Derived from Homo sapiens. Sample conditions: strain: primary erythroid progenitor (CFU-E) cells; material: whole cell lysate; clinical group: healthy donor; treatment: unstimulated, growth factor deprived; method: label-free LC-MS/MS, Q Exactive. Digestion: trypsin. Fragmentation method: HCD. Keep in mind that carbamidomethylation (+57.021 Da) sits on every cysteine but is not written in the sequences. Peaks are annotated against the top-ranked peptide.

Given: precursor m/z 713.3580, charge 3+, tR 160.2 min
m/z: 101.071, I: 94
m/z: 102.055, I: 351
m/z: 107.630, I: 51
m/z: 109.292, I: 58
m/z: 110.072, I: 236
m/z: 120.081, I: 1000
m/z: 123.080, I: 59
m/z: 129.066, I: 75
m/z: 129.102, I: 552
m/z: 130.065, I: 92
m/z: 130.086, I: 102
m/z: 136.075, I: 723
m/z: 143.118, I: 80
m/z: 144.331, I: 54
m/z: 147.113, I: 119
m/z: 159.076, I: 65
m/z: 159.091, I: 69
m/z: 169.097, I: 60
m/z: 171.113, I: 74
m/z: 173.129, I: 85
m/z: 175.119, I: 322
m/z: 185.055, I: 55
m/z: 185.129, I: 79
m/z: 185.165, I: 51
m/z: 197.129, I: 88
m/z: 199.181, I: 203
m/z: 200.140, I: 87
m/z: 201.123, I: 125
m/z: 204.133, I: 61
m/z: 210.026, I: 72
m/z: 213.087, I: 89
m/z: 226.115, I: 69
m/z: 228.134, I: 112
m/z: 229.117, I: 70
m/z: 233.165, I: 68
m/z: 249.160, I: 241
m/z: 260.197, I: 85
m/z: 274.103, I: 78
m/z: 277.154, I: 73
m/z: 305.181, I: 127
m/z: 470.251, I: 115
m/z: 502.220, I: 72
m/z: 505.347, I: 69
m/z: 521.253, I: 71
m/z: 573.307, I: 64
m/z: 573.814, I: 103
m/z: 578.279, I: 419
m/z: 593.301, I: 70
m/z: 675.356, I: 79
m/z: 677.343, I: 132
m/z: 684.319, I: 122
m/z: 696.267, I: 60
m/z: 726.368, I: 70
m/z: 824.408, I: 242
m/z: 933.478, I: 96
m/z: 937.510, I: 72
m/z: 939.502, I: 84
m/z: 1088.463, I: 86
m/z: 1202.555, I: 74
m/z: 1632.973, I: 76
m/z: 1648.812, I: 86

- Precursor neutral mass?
  2137.052 Da, which is the difference m/z − 1.00728 multiplied by 3.

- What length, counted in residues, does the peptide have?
  It contains 20 residues.

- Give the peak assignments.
  101.071: imm. Q
102.055: imm. E
120.081: imm. F
129.102: y1-H2O
130.086: y1-NH3
147.113: y1
185.055: b2-H2O
204.133: y2
274.103: b3
305.181: y3
502.220: b5
521.253: y5
578.279: y6
677.343: y7
684.319: b7-H2O
824.408: y8
937.510: y9
1088.463: b10

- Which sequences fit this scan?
  N[+0.9840]SAVETVEQELLFVGSETGK
Confidence: 0.99

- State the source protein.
  Probable ATP-dependent RNA helicase DDX52 (DDX52, Q9Y2R4), residues 380 to 399.